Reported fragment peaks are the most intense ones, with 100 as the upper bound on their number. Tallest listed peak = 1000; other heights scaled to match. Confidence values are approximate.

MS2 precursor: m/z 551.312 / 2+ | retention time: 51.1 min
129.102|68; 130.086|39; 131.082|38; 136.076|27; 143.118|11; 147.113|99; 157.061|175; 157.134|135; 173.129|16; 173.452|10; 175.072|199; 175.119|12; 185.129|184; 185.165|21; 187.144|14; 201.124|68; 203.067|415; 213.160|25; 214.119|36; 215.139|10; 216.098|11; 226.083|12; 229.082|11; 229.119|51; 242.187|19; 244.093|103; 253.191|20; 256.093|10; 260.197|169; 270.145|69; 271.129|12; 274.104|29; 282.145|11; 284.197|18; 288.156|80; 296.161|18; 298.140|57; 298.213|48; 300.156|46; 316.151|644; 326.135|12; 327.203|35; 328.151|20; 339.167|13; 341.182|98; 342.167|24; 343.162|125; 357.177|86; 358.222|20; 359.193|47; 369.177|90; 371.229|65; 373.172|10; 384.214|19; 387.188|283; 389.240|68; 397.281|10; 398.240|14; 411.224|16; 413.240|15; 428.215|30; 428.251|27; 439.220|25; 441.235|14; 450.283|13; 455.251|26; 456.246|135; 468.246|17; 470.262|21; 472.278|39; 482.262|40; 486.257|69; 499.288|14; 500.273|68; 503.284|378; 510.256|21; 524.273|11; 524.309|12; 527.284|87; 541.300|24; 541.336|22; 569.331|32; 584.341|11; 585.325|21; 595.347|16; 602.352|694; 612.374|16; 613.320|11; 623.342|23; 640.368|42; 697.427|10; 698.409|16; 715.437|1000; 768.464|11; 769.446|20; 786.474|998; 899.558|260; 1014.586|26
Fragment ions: y1 +K (147.113), y2 +L (260.197), y3 +E (389.240), y4 +N (503.284), y5 +V (602.352), y6 +L (715.437), y6^2 (358.222), y7 +A (786.474), y8 +L (899.558), y8^2 (450.283), y9 +D (1014.586), b2 +SD (203.067), b3 +L (316.151), b4 +A (387.188), b5 +L (500.273), y1-18 (129.102), y1-17 (130.086), y2-18 (242.187), y3-18 (371.229), y4-17 (486.257), y5-18 (584.341), y5-17 (585.325), y6-18 (697.427), y6-17 (698.409), y7-18 (768.464), y7-17 (769.446), b3-18 (298.140), b4-18 (369.177), b5-18 (482.262), a2 (175.072), a3 (288.156), a4 (359.193), a5 (472.278), internal-LA-28 (157.134), internal-LA (185.129), internal-LV-28 (185.165), internal-DL-28 (201.124), internal-LV (213.160), internal-VN (214.119), internal-NE-28 (216.098), internal-NE-18 (226.083), internal-DL (229.119), internal-NE (244.093), internal-ALV (284.197), internal-LAL (298.213), internal-DLA (300.156), internal-LVN (327.203), internal-NEL-18 (339.167), internal-VNE (343.162), internal-NEL (357.177), internal-LALV (397.281), internal-ALVN (398.240), internal-DLAL (413.240), internal-LVNE (456.246)
Plausible peptides:
1) SDLALVNELK (0.99)
Modified residues: none
Molecular formula: C48H84N12O17
Theoretical neutral mass: 1100.6077 Da
Matched intensity: 86%
Bonds covered: 9 of 9
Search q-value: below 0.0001
Protein: TRAP transporter solute receptor, TAXI family (SMUL_0406, A0AA86DX76)
Position in protein: 163-172
Organism: Sulfurospirillum multivorans
Order not fixed by the main ion series: none

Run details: Organisms in this study: Sulfurospirillum multivorans and Sulfurospirillum cavolei NBRC 109482. The proteins had been digested by trypsin. Setup: Orbitrap Fusion, HCD.